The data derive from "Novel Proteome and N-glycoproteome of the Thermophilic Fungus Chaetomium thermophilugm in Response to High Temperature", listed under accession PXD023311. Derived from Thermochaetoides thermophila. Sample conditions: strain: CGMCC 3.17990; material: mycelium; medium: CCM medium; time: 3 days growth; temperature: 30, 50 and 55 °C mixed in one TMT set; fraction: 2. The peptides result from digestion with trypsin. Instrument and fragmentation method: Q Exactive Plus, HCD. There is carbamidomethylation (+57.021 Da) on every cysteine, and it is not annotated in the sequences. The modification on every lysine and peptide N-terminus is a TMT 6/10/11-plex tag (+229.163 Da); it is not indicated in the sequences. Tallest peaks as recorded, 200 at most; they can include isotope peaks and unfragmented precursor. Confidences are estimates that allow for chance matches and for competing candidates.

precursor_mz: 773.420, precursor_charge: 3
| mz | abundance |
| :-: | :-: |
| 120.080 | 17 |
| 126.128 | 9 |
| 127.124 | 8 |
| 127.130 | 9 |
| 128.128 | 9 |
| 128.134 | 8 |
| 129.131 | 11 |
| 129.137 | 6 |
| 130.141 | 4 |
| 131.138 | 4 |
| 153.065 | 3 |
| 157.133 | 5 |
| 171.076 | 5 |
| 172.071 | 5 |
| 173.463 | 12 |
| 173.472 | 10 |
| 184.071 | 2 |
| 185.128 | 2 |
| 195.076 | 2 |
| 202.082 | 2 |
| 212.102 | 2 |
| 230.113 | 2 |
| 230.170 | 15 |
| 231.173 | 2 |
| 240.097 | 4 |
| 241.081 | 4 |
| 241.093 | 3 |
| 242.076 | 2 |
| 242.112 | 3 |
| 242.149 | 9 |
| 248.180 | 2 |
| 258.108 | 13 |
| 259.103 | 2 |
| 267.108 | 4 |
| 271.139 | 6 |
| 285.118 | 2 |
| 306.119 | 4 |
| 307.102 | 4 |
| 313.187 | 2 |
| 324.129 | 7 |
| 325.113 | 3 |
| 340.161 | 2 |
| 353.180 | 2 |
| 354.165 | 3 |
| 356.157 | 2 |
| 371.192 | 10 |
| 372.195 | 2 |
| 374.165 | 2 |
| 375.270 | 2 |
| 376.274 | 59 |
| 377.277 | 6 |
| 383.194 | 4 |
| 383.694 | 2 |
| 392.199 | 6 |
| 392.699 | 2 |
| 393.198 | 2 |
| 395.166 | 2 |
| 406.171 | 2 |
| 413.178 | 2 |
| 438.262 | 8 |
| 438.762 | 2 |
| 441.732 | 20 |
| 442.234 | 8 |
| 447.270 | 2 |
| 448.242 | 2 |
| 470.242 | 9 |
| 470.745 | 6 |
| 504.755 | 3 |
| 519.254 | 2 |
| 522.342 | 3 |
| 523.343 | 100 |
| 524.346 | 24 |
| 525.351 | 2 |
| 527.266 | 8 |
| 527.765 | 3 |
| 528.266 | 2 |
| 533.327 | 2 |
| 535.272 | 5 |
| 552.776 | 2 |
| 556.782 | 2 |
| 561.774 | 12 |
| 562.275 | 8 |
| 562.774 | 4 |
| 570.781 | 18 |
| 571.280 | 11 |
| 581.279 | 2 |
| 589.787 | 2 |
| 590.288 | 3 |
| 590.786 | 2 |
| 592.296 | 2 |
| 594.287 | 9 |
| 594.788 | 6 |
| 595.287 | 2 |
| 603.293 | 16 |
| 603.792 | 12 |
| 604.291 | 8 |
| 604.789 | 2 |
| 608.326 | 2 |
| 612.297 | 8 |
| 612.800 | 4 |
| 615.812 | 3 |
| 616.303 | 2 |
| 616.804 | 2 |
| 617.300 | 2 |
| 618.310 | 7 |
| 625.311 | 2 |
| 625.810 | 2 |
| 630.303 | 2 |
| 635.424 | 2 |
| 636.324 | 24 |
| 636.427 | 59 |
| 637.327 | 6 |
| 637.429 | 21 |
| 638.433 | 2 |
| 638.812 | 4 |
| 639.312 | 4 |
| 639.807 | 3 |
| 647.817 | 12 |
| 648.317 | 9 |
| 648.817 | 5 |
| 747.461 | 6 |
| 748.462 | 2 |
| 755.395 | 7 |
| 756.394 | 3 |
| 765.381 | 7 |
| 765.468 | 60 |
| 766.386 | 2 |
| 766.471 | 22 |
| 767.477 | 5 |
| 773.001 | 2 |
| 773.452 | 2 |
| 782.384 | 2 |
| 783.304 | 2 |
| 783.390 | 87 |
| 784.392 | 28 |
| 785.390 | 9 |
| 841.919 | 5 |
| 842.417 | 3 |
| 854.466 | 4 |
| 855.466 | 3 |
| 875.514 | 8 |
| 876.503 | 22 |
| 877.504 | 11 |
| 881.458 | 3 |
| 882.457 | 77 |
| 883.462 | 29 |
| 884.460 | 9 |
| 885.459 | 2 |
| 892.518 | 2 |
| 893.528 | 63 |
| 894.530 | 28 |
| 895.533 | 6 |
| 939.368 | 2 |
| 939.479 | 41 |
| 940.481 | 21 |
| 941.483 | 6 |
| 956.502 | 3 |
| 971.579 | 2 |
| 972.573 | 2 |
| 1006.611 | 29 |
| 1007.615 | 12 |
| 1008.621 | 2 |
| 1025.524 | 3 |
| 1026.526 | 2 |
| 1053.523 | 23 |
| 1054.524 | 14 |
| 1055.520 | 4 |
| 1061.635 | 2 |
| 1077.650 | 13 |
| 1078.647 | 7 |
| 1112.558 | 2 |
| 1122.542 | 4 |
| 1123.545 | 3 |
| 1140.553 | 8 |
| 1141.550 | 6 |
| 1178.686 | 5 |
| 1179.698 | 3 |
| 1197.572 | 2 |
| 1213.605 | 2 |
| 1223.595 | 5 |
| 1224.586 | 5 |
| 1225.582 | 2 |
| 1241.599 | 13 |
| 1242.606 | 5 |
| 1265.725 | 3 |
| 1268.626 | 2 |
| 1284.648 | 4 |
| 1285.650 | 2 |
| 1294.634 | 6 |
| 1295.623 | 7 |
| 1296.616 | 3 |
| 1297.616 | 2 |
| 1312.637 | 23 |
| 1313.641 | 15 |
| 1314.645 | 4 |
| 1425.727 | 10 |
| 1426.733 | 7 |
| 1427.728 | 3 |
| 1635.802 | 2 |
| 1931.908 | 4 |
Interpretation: MSSTFVGNSTAIQELFK (0.99)
Modified residues: only the fixed ones | Theoretical neutral mass: 2317.2394 Da | Matched intensity: 76% | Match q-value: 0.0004 | Protein's organism: Chaetomium thermophilum
Ions assigned: 120.080 -> imm F; 126.128 -> reporter ion; 127.124 -> reporter ion; 127.130 -> reporter ion; 128.128 -> reporter ion; 128.134 -> reporter ion; 129.131 -> reporter ion; 129.137 -> reporter ion; 130.141 -> reporter ion; 131.138 -> reporter ion; 157.133 -> int AI-CO; 172.071 -> int GN; 184.071 -> int NS-H2O; 185.128 -> int AI; 202.082 -> int NS; 230.113 -> int QE-CO; 230.170 -> cleaved tag; 231.173 -> cleaved tag iso1; 240.097 -> int QE-H2O; 241.093 -> int GNS-H2O; 242.149 -> int IQ; 258.108 -> int QE; 259.103 -> int GNS; 271.139 -> int VGN; 313.187 -> int AIQ; 353.180 -> int IQE-H2O; 371.192 -> int IQE; 372.195 -> int IQE iso1; 374.165 -> int NSTA; 376.274 -> y1+; 377.277 -> y1+ iso1; 438.262 -> y5-H2O++; 438.762 -> y5-H2O++ iso1; 447.270 -> y5++; 448.242 -> b2+; 523.343 -> y2+; 524.346 -> y2+ iso1; 525.351 -> y2+ iso2; 535.272 -> b3+; 608.326 -> a4+; 618.310 -> b4-H2O+; 636.324 -> b4+; 636.427 -> y3+; 637.327 -> b4+ iso1; 637.429 -> y3+ iso1; 638.433 -> y3+ iso2; 747.461 -> y4-H2O+; 748.462 -> y4-H2O+ iso1; 755.395 -> a5+; 756.394 -> a5+ iso1; 765.381 -> b5-H2O+; 765.468 -> y4+; 766.386 -> b5-H2O+ iso1; 766.471 -> y4+ iso1; 767.477 -> y4+ iso2; 783.390 -> b5+; 784.392 -> b5+ iso1; 785.390 -> b5+ iso2; 854.466 -> a6+; 855.466 -> a6+ iso1; 875.514 -> y5-H2O+; 876.503 -> y5-NH3+; 877.504 -> y5-NH3+ iso1; 882.457 -> b6+; 883.462 -> b6+ iso1; 884.460 -> b6+ iso2; 885.459 -> b6+ iso3; 893.528 -> y5+; 894.530 -> y5+ iso1; 895.533 -> y5+ iso2; 939.479 -> b7+; 940.481 -> b7+ iso1; 941.483 -> b7+ iso2; 1006.611 -> y6+; 1007.615 -> y6+ iso1; 1008.621 -> y6+ iso2; 1025.524 -> a8+; 1026.526 -> a8+ iso1; 1053.523 -> b8+; 1054.524 -> b8+ iso1; 1055.520 -> b8+ iso2; 1077.650 -> y7+; 1078.647 -> y7+ iso1; 1112.558 -> a9+; 1122.542 -> b9-H2O+; 1123.545 -> b9-H2O+ iso1; 1140.553 -> b9+; 1141.550 -> b9+ iso1; 1178.686 -> y8+; 1179.698 -> y8+ iso1; 1213.605 -> a10+; 1223.595 -> b10-H2O+; 1241.599 -> b10+; 1242.606 -> b10+ iso1; 1265.725 -> y9+; 1284.648 -> a11+; 1285.650 -> a11+ iso1; 1294.634 -> b11-H2O+; 1312.637 -> b11+; 1313.641 -> b11+ iso1; 1314.645 -> b11+ iso2; 1425.727 -> b12+; 1426.733 -> b12+ iso1; 1427.728 -> b12+ iso2